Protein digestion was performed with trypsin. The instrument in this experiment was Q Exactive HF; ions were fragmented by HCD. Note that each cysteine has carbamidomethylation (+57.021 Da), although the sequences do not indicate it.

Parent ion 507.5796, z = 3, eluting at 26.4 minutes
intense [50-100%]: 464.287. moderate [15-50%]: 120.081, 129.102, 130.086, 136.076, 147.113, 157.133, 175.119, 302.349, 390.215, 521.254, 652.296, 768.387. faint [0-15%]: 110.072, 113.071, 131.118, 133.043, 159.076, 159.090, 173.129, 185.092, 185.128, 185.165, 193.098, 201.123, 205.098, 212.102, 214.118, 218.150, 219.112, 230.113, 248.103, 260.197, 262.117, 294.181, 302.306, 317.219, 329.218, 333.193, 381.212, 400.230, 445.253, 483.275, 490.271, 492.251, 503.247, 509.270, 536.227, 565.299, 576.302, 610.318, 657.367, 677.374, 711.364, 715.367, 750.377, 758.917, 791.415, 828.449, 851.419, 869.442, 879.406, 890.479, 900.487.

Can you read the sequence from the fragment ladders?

Precursor m/z 507.5796, charge 3+, neutral mass 1519.717 Da.

Reading from the C-terminal end, the y series starts at water plus a proton (19.018):
y1 147.113: +128.095 = K
y2 218.150: +71.037 = A
y3 381.212: +163.062 = Y
y4 509.270: +128.058 = Q
y5 610.318: +101.048 = T
y6 711.364: +101.046 = T
y7 768.387: +57.023 = G
y8 869.442: +101.055 = T
Between the last y ion and the whole peptide (MH+): 651.28 = a stretch that the mass alone does not identify

b series from the N-terminal end, starting value H+ (1.007):
b ion 390.215: +389.208 = a stretch that the mass alone does not identify
b ion 521.254: +131.039 = M
b ion 652.296: +131.042 = M

Sequence with mass gaps: {389.208}MMTGTTQYAK.

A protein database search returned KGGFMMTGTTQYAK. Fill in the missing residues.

389.208: KGGF, 389.206 by calculation
The whole peptide comes to 1519.716 Da, against 1519.717 measured.

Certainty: 0.99
Peak annotations:
113.071: b3-H2O++
120.081: imm F
129.102: y1-H2O
130.086: y1-NH3
136.076: imm Y
147.113: y1
159.076: TG internal
201.123: y2-NH3
205.098: GF internal
212.102: TQ-H2O internal
218.150: y2
230.113: TQ internal
262.117: GGF internal
381.212: y3
390.215: b4
492.251: y4-NH3
503.247: b5-H2O
509.270: y4
521.254: b5
610.318: y5
652.296: b6
711.364: y6
750.377: y7-H2O
768.387: y7
851.419: y8-H2O
869.442: y8